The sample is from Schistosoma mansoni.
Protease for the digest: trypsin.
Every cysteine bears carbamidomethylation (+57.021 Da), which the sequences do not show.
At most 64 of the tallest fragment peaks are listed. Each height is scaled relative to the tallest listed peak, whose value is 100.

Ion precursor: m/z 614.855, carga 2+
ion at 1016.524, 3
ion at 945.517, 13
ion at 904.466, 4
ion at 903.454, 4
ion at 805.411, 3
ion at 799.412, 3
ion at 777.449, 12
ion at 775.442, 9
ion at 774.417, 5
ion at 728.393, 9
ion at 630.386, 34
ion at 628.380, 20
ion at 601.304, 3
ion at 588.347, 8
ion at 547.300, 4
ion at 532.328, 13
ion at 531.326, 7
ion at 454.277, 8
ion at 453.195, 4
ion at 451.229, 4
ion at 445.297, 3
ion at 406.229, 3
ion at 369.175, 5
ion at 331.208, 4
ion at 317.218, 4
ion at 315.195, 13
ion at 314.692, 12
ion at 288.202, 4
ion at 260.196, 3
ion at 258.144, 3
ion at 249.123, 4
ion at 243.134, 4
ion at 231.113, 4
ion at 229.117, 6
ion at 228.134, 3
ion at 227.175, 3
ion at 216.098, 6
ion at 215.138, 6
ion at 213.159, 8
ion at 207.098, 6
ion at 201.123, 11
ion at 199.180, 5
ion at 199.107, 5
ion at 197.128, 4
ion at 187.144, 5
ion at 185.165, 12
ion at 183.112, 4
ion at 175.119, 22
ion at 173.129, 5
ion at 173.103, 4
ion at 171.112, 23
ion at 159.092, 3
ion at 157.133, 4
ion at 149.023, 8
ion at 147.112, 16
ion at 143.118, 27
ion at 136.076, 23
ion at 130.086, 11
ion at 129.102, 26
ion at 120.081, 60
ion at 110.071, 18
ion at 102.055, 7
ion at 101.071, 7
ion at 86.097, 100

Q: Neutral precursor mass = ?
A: Mass (neutral) 1227.695 Da, computed as (m/z − 1.00728) × 2.

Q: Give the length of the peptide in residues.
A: It contains 12 residues.

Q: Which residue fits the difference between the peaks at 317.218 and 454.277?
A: Between the peaks lies a gap of 137.059, matching histidine (H), for which the residue mass is 137.059.

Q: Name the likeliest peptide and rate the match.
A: LGLGSAYLHGLK
Confidence in the match: 99%

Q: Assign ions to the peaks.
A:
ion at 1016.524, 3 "?"
ion at 945.517, 13 "y9"
ion at 904.466, 4 "?"
ion at 903.454, 4 "?"
ion at 805.411, 3 "?"
ion at 799.412, 3 "?"
ion at 777.449, 12 "?"
ion at 775.442, 9 "b8"
ion at 774.417, 5 "?"
ion at 728.393, 9 "?"
ion at 630.386, 34 "?"
ion at 628.380, 20 "?"
ion at 601.304, 3 "?"
ion at 588.347, 8 "?"
ion at 547.300, 4 "?"
ion at 532.328, 13 "?"
ion at 531.326, 7 "?"
ion at 454.277, 8 "y4"
ion at 453.195, 4 "?"
ion at 451.229, 4 "?"
ion at 445.297, 3 "?"
ion at 406.229, 3 "?"
ion at 369.175, 5 "?"
ion at 331.208, 4 "?"
ion at 317.218, 4 "y3"
ion at 315.195, 13 "?"
ion at 314.692, 12 "?"
ion at 288.202, 4 "?"
ion at 260.196, 3 "y2"
ion at 258.144, 3 "internal-LGS"
ion at 249.123, 4 "?"
ion at 243.134, 4 "?"
ion at 231.113, 4 "?"
ion at 229.117, 6 "?"
ion at 228.134, 3 "internal-GLG"
ion at 227.175, 3 "?"
ion at 216.098, 6 "internal-GSA"
ion at 215.138, 6 "?"
ion at 213.159, 8 "?"
ion at 207.098, 6 "?"
ion at 201.123, 11 "?"
ion at 199.180, 5 "?"
ion at 199.107, 5 "?"
ion at 197.128, 4 "?"
ion at 187.144, 5 "?"
ion at 185.165, 12 "?"
ion at 183.112, 4 "?"
ion at 175.119, 22 "?"
ion at 173.129, 5 "?"
ion at 173.103, 4 "?"
ion at 171.112, 23 "b2"
ion at 159.092, 3 "?"
ion at 157.133, 4 "?"
ion at 149.023, 8 "?"
ion at 147.112, 16 "y1"
ion at 143.118, 27 "a2"
ion at 136.076, 23 "Y immonium"
ion at 130.086, 11 "y1-NH3"
ion at 129.102, 26 "y1-H2O"
ion at 120.081, 60 "?"
ion at 110.071, 18 "H immonium"
ion at 102.055, 7 "?"
ion at 101.071, 7 "?"
ion at 86.097, 100 "L/I immonium"

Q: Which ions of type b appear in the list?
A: b2 and b8.